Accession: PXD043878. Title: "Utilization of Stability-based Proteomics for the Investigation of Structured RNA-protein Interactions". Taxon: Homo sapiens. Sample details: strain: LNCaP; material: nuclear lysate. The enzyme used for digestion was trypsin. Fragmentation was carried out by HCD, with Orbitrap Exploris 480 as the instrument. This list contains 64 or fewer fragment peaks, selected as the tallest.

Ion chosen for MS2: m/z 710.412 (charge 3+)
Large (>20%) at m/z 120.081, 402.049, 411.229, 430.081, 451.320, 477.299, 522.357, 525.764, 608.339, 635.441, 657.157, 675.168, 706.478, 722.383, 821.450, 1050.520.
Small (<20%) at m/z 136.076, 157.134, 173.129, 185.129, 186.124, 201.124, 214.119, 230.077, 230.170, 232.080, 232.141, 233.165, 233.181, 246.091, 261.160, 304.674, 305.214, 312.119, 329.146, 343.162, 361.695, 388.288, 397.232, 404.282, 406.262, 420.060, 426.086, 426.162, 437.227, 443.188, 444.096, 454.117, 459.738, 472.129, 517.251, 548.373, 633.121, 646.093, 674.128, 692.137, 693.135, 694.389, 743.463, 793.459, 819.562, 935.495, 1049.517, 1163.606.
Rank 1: [TMTpro]-TAMNVNDLFLAIAK[TMTpro], near certain
PTMs: a TMTpro tag on the N-terminus and a TMTpro tag on K14; Matched intensity: 61%; Cleavages seen: 13 of 13; Protein match: Ras-related protein Rab-5B (RAB5B, P61020); Protein positions: 166-179; Species: Homo sapiens; Precursor neutral mass: 2128.214 Da; Order taken from the database: none
Annotated peaks:
120.081: immonium F
157.134: int(LA-CO)
185.129: int(LA)
186.124: int(NV-CO)
214.119: int(NV)
230.077: int(ND)
233.165: int(LF-CO)
246.091: int(MN)
261.160: int(LF)
305.214: tag ion
329.146: int(VND)
343.162: int(NDL)
406.262: b1
443.188: int(NVND)
451.320: y1
477.299: b2
522.357: y2
608.339: b3
635.441: y3
694.389: a4
706.478: y4
722.383: b4
793.459: a5
819.562: y5
821.450: b5
935.495: b6
1050.520: b7
1163.606: b8